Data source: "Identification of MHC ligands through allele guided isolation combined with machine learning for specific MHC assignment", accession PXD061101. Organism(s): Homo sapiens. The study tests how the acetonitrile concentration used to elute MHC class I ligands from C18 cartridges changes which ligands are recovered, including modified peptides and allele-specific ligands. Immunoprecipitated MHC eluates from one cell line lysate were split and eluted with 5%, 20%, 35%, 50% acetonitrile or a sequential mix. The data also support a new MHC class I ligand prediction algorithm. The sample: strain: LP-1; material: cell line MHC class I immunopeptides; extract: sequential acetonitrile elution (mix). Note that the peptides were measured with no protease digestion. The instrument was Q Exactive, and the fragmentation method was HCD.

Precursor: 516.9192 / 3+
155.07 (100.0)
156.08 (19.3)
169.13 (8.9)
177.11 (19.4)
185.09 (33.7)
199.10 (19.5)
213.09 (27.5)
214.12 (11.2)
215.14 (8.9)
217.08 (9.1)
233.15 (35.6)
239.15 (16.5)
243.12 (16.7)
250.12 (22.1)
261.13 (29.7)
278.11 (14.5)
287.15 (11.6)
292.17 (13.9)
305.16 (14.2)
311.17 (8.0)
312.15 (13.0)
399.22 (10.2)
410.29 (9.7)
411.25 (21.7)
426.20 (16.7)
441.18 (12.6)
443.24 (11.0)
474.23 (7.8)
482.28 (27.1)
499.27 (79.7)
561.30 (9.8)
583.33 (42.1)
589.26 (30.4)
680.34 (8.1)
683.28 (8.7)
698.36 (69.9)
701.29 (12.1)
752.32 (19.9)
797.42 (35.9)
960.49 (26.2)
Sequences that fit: {"DPVNYYVDTAVRH": "99%"}
Theoretical neutral mass: 1547.7369 Da
Precursor error: -0.7 ppm
Matched intensity: 55%
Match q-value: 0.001
Species: Homo sapiens
Order not fixed by the main ion series: D1-P2, V11-R12
Peaks accounted for:
* 156.08 = y1
* 185.09 = a2
* 213.09 = b2
* 214.12 = VN internal
* 217.08 = DT internal
* 250.12 = NY-CO internal
* 278.11 = NY internal
* 292.17 = y5^2
* 311.17 = PVN internal
* 312.15 = b3
* 399.22 = y7^2
* 411.25 = y3
* 426.20 = b4
* 441.18 = NYY internal
* 474.23 = PVNY internal
* 482.28 = y4
* 583.33 = y5
* 589.26 = b5
* 680.34 = y6-H2O
* 698.36 = y6
* 752.32 = b6
* 797.42 = y7
* 960.49 = y8